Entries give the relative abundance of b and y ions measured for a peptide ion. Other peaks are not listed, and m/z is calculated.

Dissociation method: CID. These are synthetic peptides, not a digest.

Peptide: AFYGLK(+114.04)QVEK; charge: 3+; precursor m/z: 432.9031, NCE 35
1) 219.1128 ; intensité 8 b(2)
2) 373.2138 ; intensité 2 y(5)++
3) 375.2238 ; intensité 2 y(3)
4) 382.1761 ; intensité 1 b(3)
5) 397.7134 ; intensité 2 b(6)++
6) 458.2665 ; intensité 9 y(7)++
7) 503.2824 ; intensité 3 y(4)
8) 539.7982 ; intensité 100 y(8)++
9) 552.2817 ; intensité 1 b(5)
10) 575.7982 ; intensité 1 b(9)++
11) 613.3324 ; intensité 6 y(9)++

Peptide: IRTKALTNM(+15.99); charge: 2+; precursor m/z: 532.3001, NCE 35
1) 166.0532 ; intensité 27 y(1)
2) 270.1924 ; intensité 20 b(2)
3) 280.0962 ; intensité 33 y(2)
4) 381.1439 ; intensité 47 y(3)
5) 392.7556 ; intensité 13 b(7)++
6) 449.7771 ; intensité 47 b(8)++
7) 475.7580 ; intensité 13 y(8)++
8) 494.2279 ; intensité 20 y(4)
9) 499.3351 ; intensité 53 b(4)
10) 565.2650 ; intensité 7 y(5)
11) 570.3722 ; intensité 33 b(5)
12) 683.4563 ; intensité 100 b(6)
13) 784.5040 ; intensité 40 b(7)
14) 794.4077 ; intensité 20 y(7)
15) 898.5469 ; intensité 40 b(8)

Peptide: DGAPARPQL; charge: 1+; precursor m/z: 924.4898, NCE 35
1) 357.2133 ; intensité 2 y(3)
2) 568.2838 ; intensité 4 b(6)
3) 681.4042 ; intensité 2 y(6)
4) 793.3951 ; intensité 2 b(8)
5) 809.4628 ; intensité 100 y(8)

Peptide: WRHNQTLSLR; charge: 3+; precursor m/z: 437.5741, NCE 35
1) 175.1190 ; intensité 7 y(1)
2) 240.6269 ; intensité 5 b(3)++
3) 244.6632 ; intensité 2 y(4)++
4) 288.2030 ; intensité 7 y(2)
5) 297.6484 ; intensité 23 b(4)++
6) 343.1877 ; intensité 14 b(2)
7) 361.6777 ; intensité 100 b(5)++
8) 375.2350 ; intensité 67 y(3)
9) 412.2015 ; intensité 60 b(6)++
10) 416.2378 ; intensité 9 y(7)++
11) 468.7436 ; intensité 19 b(7)++
12) 480.2466 ; intensité 28 b(3)
13) 484.7672 ; intensité 23 y(8)++
14) 488.3191 ; intensité 84 y(4)
15) 512.2596 ; intensité 5 b(8)++
16) 562.8178 ; intensité 19 y(9)++
17) 568.8016 ; intensité 9 b(9)++
18) 589.3668 ; intensité 93 y(5)
19) 594.2896 ; intensité 12 b(4)
20) 717.4254 ; intensité 12 y(6)
21) 722.3481 ; intensité 2 b(5)
22) 831.4683 ; intensité 2 y(7)

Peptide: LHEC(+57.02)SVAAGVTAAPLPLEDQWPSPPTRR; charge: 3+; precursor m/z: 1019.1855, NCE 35
1) 380.1928 ; intensité 5 b(3)
2) 405.7327 ; intensité 1 y(7)++
3) 463.2134 ; intensité 1 b(9)++
4) 540.2235 ; intensité 3 b(4)
5) 563.2715 ; intensité 17 b(11)++
6) 620.3151 ; intensité 4 y(10)++
7) 626.3733 ; intensité 2 y(5)
8) 627.2555 ; intensité 3 b(5)
9) 682.8350 ; intensité 1 b(14)++
10) 684.8364 ; intensité 2 y(11)++
11) 713.4053 ; intensité 2 y(6)
12) 726.3239 ; intensité 12 b(6)
13) 739.3770 ; intensité 1 b(15)++
14) 789.9048 ; intensité 16 y(13)++
15) 797.3610 ; intensité 12 b(7)
16) 810.4581 ; intensité 2 y(7)
17) 846.4468 ; intensité 2 y(14)++
18) 868.3982 ; intensité 25 b(8)
19) 894.9732 ; intensité 27 y(15)++
20) 908.9667 ; intensité 4 b(18)++
21) 925.4196 ; intensité 8 b(9)
22) 930.4918 ; intensité 21 y(16)++
23) 966.0103 ; intensité 12 y(17)++
24) 966.4802 ; intensité 17 b(19)++
25) 996.5374 ; intensité 5 y(8)
26) 1024.4880 ; intensité 2 b(10)
27) 1066.0684 ; intensité 19 y(19)++
28) 1094.5791 ; intensité 100 y(20)++
29) 1123.5492 ; intensité 1 b(21)++
30) 1124.5959 ; intensité 15 y(9)
31) 1125.5358 ; intensité 12 b(11)
32) 1130.0977 ; intensité 62 y(21)++
33) 1165.6162 ; intensité 84 y(22)++
34) 1172.0756 ; intensité 2 b(22)++
35) 1196.5729 ; intensité 6 b(12)
36) 1215.5916 ; intensité 16 b(23)++
37) 1239.6229 ; intensité 4 y(10)
38) 1258.6664 ; intensité 25 y(24)++
39) 1267.6100 ; intensité 9 b(13)
40) 1338.6818 ; intensité 46 y(25)++
41) 1403.2030 ; intensité 97 y(26)++
42) 1477.7468 ; intensité 3 b(15)
43) 1931.9531 ; intensité 2 b(19)

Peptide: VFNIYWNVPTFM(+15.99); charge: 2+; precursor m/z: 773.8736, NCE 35
1) 313.1216 ; intensité 7 y(2)
2) 361.1870 ; intensité 3 b(3)
3) 414.1693 ; intensité 2 y(3)
4) 474.2711 ; intensité 9 b(4)
5) 511.2221 ; intensité 100 y(4)
6) 610.2905 ; intensité 19 y(5)
7) 637.3344 ; intensité 14 b(5)
8) 724.3334 ; intensité 25 y(6)
9) 823.4138 ; intensité 22 b(6)
10) 910.4128 ; intensité 27 y(7)
11) 937.4567 ; intensité 9 b(7)
12) 1036.5250 ; intensité 62 b(8)
13) 1073.4761 ; intensité 9 y(8)
14) 1234.6255 ; intensité 1 b(10)
15) 1381.6940 ; intensité 4 b(11)

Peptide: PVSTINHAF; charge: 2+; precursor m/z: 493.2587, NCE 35
1) 166.0863 ; intensité 17 y(1)
2) 197.1284 ; intensité 21 b(2)
3) 237.1234 ; intensité 6 y(2)
4) 284.1605 ; intensité 6 b(3)
5) 301.1583 ; intensité 1 y(5)++
6) 374.1823 ; intensité 5 y(3)
7) 375.2007 ; intensité 31 b(7)++
8) 385.2082 ; intensité 4 b(4)
9) 395.1981 ; intensité 2 y(7)++
10) 410.7192 ; intensité 100 b(8)++
11) 444.7323 ; intensité 2 y(8)++
12) 601.3093 ; intensité 7 y(5)
13) 612.3351 ; intensité 4 b(6)
14) 702.3569 ; intensité 9 y(6)
15) 749.3940 ; intensité 6 b(7)
16) 789.3890 ; intensité 82 y(7)
17) 820.4312 ; intensité 15 b(8)
18) 888.4574 ; intensité 4 y(8)

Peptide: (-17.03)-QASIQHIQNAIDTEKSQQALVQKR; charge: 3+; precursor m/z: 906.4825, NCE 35
1) 303.2139 ; intensité 3 y(2)
2) 383.1925 ; intensité 8 b(4)
3) 431.2725 ; intensité 16 y(3)
4) 502.2514 ; intensité 2 b(9)++
5) 511.2511 ; intensité 4 b(5)
6) 529.3093 ; intensité 9 y(9)++
7) 530.3409 ; intensité 17 y(4)
8) 537.7700 ; intensité 9 b(10)++
9) 593.3568 ; intensité 20 y(10)++
10) 594.3120 ; intensité 5 b(11)++
11) 643.4250 ; intensité 20 y(5)
12) 648.3100 ; intensité 40 b(6)
13) 651.8255 ; intensité 1 b(12)++
14) 657.8781 ; intensité 6 y(11)++
15) 702.3493 ; intensité 2 b(13)++
16) 708.4019 ; intensité 49 y(12)++
17) 714.4621 ; intensité 29 y(6)
18) 761.3940 ; intensité 30 b(7)
19) 765.9153 ; intensité 18 y(13)++
20) 766.8706 ; intensité 4 b(14)++
21) 822.4574 ; intensité 13 y(14)++
22) 830.9181 ; intensité 1 b(15)++
23) 842.5207 ; intensité 28 y(7)
24) 857.9760 ; intensité 18 y(15)++
25) 874.4341 ; intensité 10 b(16)++
26) 889.4526 ; intensité 26 b(8)
27) 914.9974 ; intensité 10 y(16)++
28) 938.4634 ; intensité 6 b(17)++
29) 970.5792 ; intensité 100 y(8)
30) 979.0267 ; intensité 40 y(17)++
31) 1002.4927 ; intensité 7 b(18)++
32) 1003.4955 ; intensité 14 b(9)
33) 1035.5687 ; intensité 73 y(18)++
34) 1038.0112 ; intensité 3 b(19)++
35) 1057.6113 ; intensité 67 y(9)
36) 1074.5327 ; intensité 24 b(10)
37) 1094.5532 ; intensité 1 b(20)++
38) 1104.0981 ; intensité 86 y(19)++
39) 1144.0875 ; intensité 5 b(21)++
40) 1168.1274 ; intensité 14 y(20)++
41) 1185.7062 ; intensité 15 y(10)
42) 1187.6167 ; intensité 29 b(11)
43) 1208.1168 ; intensité 6 b(22)++
44) 1224.6696 ; intensité 1 y(21)++
45) 1272.1643 ; intensité 16 b(23)++
46) 1302.6437 ; intensité 26 b(12)
47) 1303.7041 ; intensité 19 y(23)++
48) 1314.7488 ; intensité 4 y(11)
49) 1403.6914 ; intensité 3 b(13)
50) 1415.7965 ; intensité 7 y(12)
51) 1530.8235 ; intensité 6 y(13)
52) 1532.7340 ; intensité 16 b(14)
53) 1643.9075 ; intensité 1 y(14)
54) 1660.8290 ; intensité 3 b(15)

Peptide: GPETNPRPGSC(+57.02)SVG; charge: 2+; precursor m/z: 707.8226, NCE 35
1) 284.1241 ; intensité 4 b(3)
2) 385.1718 ; intensité 4 b(4)
3) 422.1704 ; intensité 1 y(4)
4) 453.7250 ; intensité 2 b(9)++
5) 499.2147 ; intensité 10 b(5)
6) 515.7404 ; intensité 2 y(10)++
7) 566.2239 ; intensité 3 y(6)
8) 577.2564 ; intensité 6 b(11)++
9) 596.2675 ; intensité 1 b(6)
10) 620.7724 ; intensité 10 b(12)++
11) 630.7855 ; intensité 2 y(12)++
12) 663.2767 ; intensité 44 y(7)
13) 670.3066 ; intensité 88 b(13)++
14) 679.3119 ; intensité 5 y(13)++
15) 752.3686 ; intensité 45 b(7)
16) 819.3777 ; intensité 6 y(8)
17) 906.4428 ; intensité 1 b(9)
18) 916.4305 ; intensité 100 y(9)
19) 993.4749 ; intensité 3 b(10)
20) 1030.4735 ; intensité 19 y(10)
21) 1131.5211 ; intensité 13 y(11)
22) 1153.5055 ; intensité 3 b(11)
23) 1240.5375 ; intensité 1 b(12)
24) 1260.5637 ; intensité 2 y(12)

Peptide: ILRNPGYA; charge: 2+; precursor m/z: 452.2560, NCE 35
1) 227.1754 ; intensité 6 b(2)
2) 253.1183 ; intensité 11 y(2)
3) 326.2005 ; intensité 3 b(6)++
4) 383.2765 ; intensité 2 b(3)
5) 395.7140 ; intensité 8 y(7)++
6) 407.1925 ; intensité 9 y(4)
7) 407.7321 ; intensité 100 b(7)++
8) 497.3195 ; intensité 12 b(4)
9) 521.2354 ; intensité 1 y(5)
10) 651.3937 ; intensité 23 b(6)
11) 677.3365 ; intensité 28 y(6)
12) 790.4206 ; intensité 5 y(7)
13) 814.4570 ; intensité 5 b(7)

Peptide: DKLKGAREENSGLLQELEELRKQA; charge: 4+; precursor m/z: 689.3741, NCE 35
1) 243.1577 ; intensité 2 b(4)++
2) 244.1292 ; intensité 6 b(2)
3) 308.2005 ; intensité 2 y(5)++
4) 329.5258 ; intensité 4 y(8)+++
5) 346.2085 ; intensité 4 y(3)
6) 357.2133 ; intensité 10 b(3)
7) 372.7218 ; intensité 8 y(6)++
8) 429.2213 ; intensité 2 b(12)+++
9) 437.2431 ; intensité 4 y(7)++
10) 449.7589 ; intensité 2 b(8)++
11) 452.9209 ; intensité 2 y(11)+++
12) 466.9160 ; intensité 2 b(13)+++
13) 485.3082 ; intensité 8 b(4)
14) 493.7851 ; intensité 12 y(8)++
15) 502.3096 ; intensité 10 y(4)
16) 504.6107 ; intensité 6 b(14)+++
17) 509.6227 ; intensité 4 y(13)+++
18) 514.2802 ; intensité 4 b(9)++
19) 538.6334 ; intensité 2 y(14)+++
20) 542.3297 ; intensité 2 b(5)
21) 547.2969 ; intensité 4 b(15)+++
22) 558.3064 ; intensité 8 y(9)++
23) 571.3016 ; intensité 6 b(10)++
24) 576.6477 ; intensité 4 y(15)+++
25) 590.3111 ; intensité 12 b(16)+++
26) 613.3668 ; intensité 15 b(6)
27) 614.8177 ; intensité 10 b(11)++
28) 615.3937 ; intensité 21 y(5)
29) 619.6619 ; intensité 10 y(16)+++
30) 622.3357 ; intensité 19 y(10)++
31) 628.0058 ; intensité 10 b(17)+++
32) 643.3284 ; intensité 17 b(12)++
33) 662.6761 ; intensité 42 y(17)+++
34) 671.0200 ; intensité 33 b(18)+++
35) 678.8777 ; intensité 8 y(11)++
36) 699.8704 ; intensité 27 b(13)++
37) 714.0342 ; intensité 4 b(19)+++
38) 714.7098 ; intensité 6 y(18)+++
39) 735.4197 ; intensité 4 y(12)++
40) 738.3889 ; intensité 10 y(19)+++
41) 744.4363 ; intensité 25 y(6)
42) 751.7289 ; intensité 10 b(20)+++
43) 756.4125 ; intensité 35 b(14)++
44) 757.3960 ; intensité 98 y(20)+++
45) 763.9305 ; intensité 15 y(13)++
46) 769.4679 ; intensité 6 b(7)
47) 800.0944 ; intensité 94 y(21)+++
48) 803.7626 ; intensité 19 b(21)+++
49) 807.4465 ; intensité 6 y(14)++
50) 820.4418 ; intensité 35 b(15)++
51) 837.7890 ; intensité 100 y(22)+++
52) 846.4609 ; intensité 40 b(22)+++
53) 864.4680 ; intensité 12 y(15)++
54) 873.4789 ; intensité 40 y(7)
55) 880.4874 ; intensité 10 y(23)+++
56) 884.9630 ; intensité 50 b(16)++
57) 889.1471 ; intensité 2 b(23)+++
58) 898.5105 ; intensité 8 b(8)
59) 928.9893 ; intensité 4 y(16)++
60) 941.5051 ; intensité 17 b(17)++
61) 986.5629 ; intensité 15 y(8)
62) 993.5106 ; intensité 4 y(17)++
63) 1006.0264 ; intensité 6 b(18)++
64) 1027.5531 ; intensité 17 b(9)
65) 1070.5476 ; intensité 8 b(19)++
66) 1071.5612 ; intensité 4 y(18)++
67) 1115.6055 ; intensité 8 y(9)
68) 1135.5905 ; intensité 4 y(20)++
69) 1243.6641 ; intensité 2 y(10)

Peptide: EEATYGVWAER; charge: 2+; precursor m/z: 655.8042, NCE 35
1) 259.0925 ; intensité 3 b(2)
2) 304.1616 ; intensité 7 y(2)
3) 330.1296 ; intensité 4 b(3)
4) 375.1987 ; intensité 23 y(3)
5) 431.1772 ; intensité 4 b(4)
6) 491.2431 ; intensité 3 y(8)++
7) 526.7616 ; intensité 6 y(9)++
8) 561.2780 ; intensité 100 y(4)
9) 591.2829 ; intensité 1 y(10)++
10) 594.2406 ; intensité 9 b(5)
11) 660.3464 ; intensité 5 y(5)
12) 717.3679 ; intensité 88 y(6)
13) 750.3304 ; intensité 12 b(7)
14) 880.4312 ; intensité 40 y(7)
15) 936.4098 ; intensité 4 b(8)
16) 981.4789 ; intensité 12 y(8)
17) 1007.4469 ; intensité 3 b(9)
18) 1052.5160 ; intensité 16 y(9)
19) 1136.4895 ; intensité 3 b(10)

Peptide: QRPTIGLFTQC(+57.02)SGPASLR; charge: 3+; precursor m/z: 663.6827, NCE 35
1) 242.1373 ; intensité 2 b(4)++
2) 272.1661 ; intensité 5 y(5)++
3) 285.1670 ; intensité 4 b(2)
4) 288.2030 ; intensité 9 y(2)
5) 298.6794 ; intensité 2 b(5)++
6) 300.6768 ; intensité 2 y(6)++
7) 327.1901 ; intensité 2 b(6)++
8) 344.1928 ; intensité 2 y(7)++
9) 375.2350 ; intensité 22 y(3)
10) 382.2197 ; intensité 4 b(3)
11) 383.7321 ; intensité 8 b(7)++
12) 424.2082 ; intensité 12 y(8)++
13) 446.2722 ; intensité 6 y(4)
14) 457.2664 ; intensité 19 b(8)++
15) 483.2674 ; intensité 7 b(4)
16) 488.2375 ; intensité 8 y(9)++
17) 507.7902 ; intensité 27 b(9)++
18) 538.7613 ; intensité 14 y(10)++
19) 543.3250 ; intensité 31 y(5)
20) 571.8195 ; intensité 32 b(10)++
21) 596.3515 ; intensité 12 b(5)
22) 600.3464 ; intensité 47 y(6)
23) 612.2955 ; intensité 20 y(11)++
24) 651.8348 ; intensité 100 b(11)++
25) 653.3729 ; intensité 10 b(6)
26) 687.3784 ; intensité 51 y(7)
27) 695.3508 ; intensité 26 b(12)++
28) 697.3483 ; intensité 8 y(13)++
29) 723.8616 ; intensité 49 b(13)++
30) 753.8903 ; intensité 3 y(14)++
31) 766.4570 ; intensité 20 b(7)
32) 772.3879 ; intensité 7 b(14)++
33) 804.4141 ; intensité 3 y(15)++
34) 807.9065 ; intensité 29 b(15)++
35) 847.4091 ; intensité 48 y(8)
36) 851.4225 ; intensité 25 b(16)++
37) 852.9406 ; intensité 14 y(16)++
38) 907.9645 ; intensité 9 b(17)++
39) 913.5254 ; intensité 22 b(8)
40) 930.9911 ; intensité 5 y(17)++
41) 975.4677 ; intensité 14 y(9)
42) 1014.5731 ; intensité 8 b(9)
43) 1076.5153 ; intensité 10 y(10)
44) 1142.6317 ; intensité 5 b(10)
45) 1223.5837 ; intensité 3 y(11)